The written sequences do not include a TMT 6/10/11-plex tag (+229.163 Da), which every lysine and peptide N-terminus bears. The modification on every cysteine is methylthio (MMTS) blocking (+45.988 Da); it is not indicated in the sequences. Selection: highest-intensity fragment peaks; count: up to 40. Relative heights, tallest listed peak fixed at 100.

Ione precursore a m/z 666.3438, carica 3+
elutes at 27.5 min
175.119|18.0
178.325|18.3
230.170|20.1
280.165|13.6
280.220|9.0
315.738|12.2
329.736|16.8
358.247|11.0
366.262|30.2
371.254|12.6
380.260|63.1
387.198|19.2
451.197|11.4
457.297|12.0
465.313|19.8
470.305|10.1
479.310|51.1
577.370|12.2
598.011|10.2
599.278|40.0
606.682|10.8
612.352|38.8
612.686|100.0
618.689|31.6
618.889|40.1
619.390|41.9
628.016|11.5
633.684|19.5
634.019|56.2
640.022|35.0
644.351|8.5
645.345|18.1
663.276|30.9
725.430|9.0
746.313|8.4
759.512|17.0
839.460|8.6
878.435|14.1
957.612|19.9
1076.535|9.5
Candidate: KATPTPVT[Phospho]PDM[Oxidation]ER - near certain, 99%
Modified residues: phosphorylation on T8 and oxidation on M11
Intensity explained: 48%
Organism: Mus musculus
Residues the ladder does not order: K1-A2, P4-T5, P6-V7, P9-D10, M11-E12
Marked peaks: y1 at 175.12, intact tag at 230.17, b2(2+) at 329.74, b3-H2O(2+) at 371.25, b3(2+) at 380.26, y3-CH4SO at 387.20, y3 at 451.20, b5-H2O(2+) at 470.31, b5(2+) at 479.31, b7(2+) at 577.37, y5-CH4SO at 599.28, b8-H3PO4(2+) at 618.89, b8-H3PO4(2+) iso1 at 619.39, prec-H3PO4(3+) at 633.68, y5 at 663.28, y6-H3PO4 at 746.31, b3 at 759.51, b5 at 957.61

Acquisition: The sample derives from Mus musculus. Sample conditions: strain: C57BL/6J; material: quadriceps muscle; extract: TiO2 phosphopeptide enrichment (acetyl-lysine flow-through); sex: male; mixed groups: young, aged, aged + Corylin, pooled reference. Proteolytic enzyme: trypsin. MS instrument: Orbitrap Fusion Lumos.